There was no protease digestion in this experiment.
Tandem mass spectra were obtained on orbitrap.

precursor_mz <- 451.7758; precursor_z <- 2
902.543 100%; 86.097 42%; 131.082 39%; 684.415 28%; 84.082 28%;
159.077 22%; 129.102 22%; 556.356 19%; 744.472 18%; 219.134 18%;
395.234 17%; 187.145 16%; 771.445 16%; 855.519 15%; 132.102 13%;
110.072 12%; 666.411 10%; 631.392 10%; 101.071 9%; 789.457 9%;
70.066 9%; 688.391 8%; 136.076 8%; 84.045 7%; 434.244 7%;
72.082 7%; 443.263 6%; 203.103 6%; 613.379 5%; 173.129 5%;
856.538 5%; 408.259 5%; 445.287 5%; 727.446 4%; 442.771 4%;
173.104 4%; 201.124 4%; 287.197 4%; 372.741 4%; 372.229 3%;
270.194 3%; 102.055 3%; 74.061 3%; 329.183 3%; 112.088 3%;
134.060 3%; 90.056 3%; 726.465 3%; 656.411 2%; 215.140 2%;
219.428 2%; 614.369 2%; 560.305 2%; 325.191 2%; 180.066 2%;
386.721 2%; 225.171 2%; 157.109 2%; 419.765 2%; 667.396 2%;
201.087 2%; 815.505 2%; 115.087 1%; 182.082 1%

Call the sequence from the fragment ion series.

Precursor neutral mass is 901.537 Da (m/z 451.7758, charge state 2+).

y series | from C-terminus | start H2O + H+ (19.018):
y1 132.102: +113.084 = L/I
y2 219.134: +87.032 = S
y 631.392: +412.258 = a gap (residues unknown)
y 744.472: +113.080 = L/I
y 815.505: +71.033 = A
Taking the last y ion from MH+ leaves 87.04 = S

b series | from N-terminus | start H+ (1.007):
b2 159.077: +158.070 = a gap consistent with A + S, or G + T
b 556.356: +397.279 = a gap (residues unknown)
b 684.415: +128.059 = Q
b 771.445: +87.030 = S
Mass difference, last b ion to MH+ minus H2O: 113.09 = L/I

From b 556.356, y 631.392 and the neutral mass: 284.20 = a gap consistent with K + R

These steps get as far as SAL<gap 284.20>QSL, leaving the gaps open. I and L are not distinguished.

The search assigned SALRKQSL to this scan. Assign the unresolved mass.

284.20 Da is RK, whose residues add up to 284.196.
The whole peptide comes to 901.535 Da, against 901.537 measured.

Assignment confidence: confident, 99%
Identified fragments: 132.102 = y1+, 219.134 = y2+, 631.392 = y5+, 744.472 = y6+, 372.741 = y6++, 815.505 = y7+, 408.259 = y7++, 159.077 = b2+, 556.356 = b5+, 684.415 = b6+, 771.445 = b7+, 201.124 = y2-H2O+, 329.183 = y3-H2O+, 613.379 = y5-H2O+, 726.465 = y6-H2O+, 727.446 = y6-NH3+, 666.411 = b6-H2O+, 131.082 = a2+, 442.771 = precursor-H2O++, 443.263 = precursor-NH3++, 902.543 = precursor+, 270.194 = int(LR), 84.045 = Imm-Q-NH3, 84.082 = Imm-K-NH3, 86.097 = Imm-L/I, 101.071 = Imm-Q, 112.088 = Imm-R-NH3